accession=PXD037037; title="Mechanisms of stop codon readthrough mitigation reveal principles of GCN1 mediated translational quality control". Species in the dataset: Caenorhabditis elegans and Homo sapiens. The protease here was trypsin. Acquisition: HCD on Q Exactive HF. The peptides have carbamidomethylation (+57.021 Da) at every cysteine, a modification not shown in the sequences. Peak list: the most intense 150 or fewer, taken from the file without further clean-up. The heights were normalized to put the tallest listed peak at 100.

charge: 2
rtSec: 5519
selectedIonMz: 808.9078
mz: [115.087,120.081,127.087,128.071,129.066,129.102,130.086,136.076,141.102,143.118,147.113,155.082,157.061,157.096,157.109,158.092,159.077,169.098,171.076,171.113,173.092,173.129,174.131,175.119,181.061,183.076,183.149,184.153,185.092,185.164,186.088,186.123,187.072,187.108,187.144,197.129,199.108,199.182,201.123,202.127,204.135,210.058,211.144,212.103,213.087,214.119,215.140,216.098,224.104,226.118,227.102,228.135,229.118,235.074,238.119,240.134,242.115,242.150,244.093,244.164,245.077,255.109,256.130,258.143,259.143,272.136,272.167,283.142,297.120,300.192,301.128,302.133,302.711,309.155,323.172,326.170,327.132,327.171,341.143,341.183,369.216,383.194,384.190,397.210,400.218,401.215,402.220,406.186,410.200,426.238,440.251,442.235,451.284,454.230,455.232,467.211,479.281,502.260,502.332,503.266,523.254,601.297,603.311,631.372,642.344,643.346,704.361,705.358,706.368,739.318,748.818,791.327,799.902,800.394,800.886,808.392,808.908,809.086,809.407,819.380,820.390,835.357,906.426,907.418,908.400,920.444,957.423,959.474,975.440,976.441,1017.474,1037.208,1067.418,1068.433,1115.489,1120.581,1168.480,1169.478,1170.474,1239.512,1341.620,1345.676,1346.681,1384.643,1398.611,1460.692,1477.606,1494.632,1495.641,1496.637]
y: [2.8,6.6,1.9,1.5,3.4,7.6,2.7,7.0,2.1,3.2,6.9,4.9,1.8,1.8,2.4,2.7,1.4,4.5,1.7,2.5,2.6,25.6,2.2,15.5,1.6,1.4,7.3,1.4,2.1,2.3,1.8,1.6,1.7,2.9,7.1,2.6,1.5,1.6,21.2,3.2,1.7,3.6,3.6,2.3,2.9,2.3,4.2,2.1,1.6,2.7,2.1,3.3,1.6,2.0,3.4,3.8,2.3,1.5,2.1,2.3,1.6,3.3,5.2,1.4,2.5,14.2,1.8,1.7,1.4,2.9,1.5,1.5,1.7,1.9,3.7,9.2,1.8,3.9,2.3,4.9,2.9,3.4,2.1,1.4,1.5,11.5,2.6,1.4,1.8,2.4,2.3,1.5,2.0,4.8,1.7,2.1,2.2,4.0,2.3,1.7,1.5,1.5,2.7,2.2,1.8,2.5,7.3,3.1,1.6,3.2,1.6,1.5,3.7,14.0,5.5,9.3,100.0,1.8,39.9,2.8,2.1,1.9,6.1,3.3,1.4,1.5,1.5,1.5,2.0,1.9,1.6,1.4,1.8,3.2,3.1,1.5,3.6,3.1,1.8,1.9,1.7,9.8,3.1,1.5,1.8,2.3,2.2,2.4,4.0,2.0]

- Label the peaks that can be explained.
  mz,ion
808.908,prec^2+
809.407,prec^2+ M+1
175.119,y1
272.136,b2
800.394,prec-17^2+
1345.676,y11
799.902,prec-18^2+
255.109,b2-17
1346.681,y11 M+1
1115.489,b9
158.092,y1-17
259.143,y2-17
157.109,y1-18
1460.692,y12
502.332,y4
631.372,y5
1341.620,b11
1120.581,y9
920.444,y7

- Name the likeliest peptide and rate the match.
  RDPQSICEELLTR (confidence 0.99)

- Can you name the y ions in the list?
  y1, y4, y5, y7, y9, y11 and y12.

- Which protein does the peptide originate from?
  Probable protein phosphatase 2C T23F11.1 (ppm-2, P49596, Caenorhabditis elegans), residues 251 to 263.

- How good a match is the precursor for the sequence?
  Theoretical m/z 808.9067; mass error +1.4 ppm.

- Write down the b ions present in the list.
  b2, b9 and b11.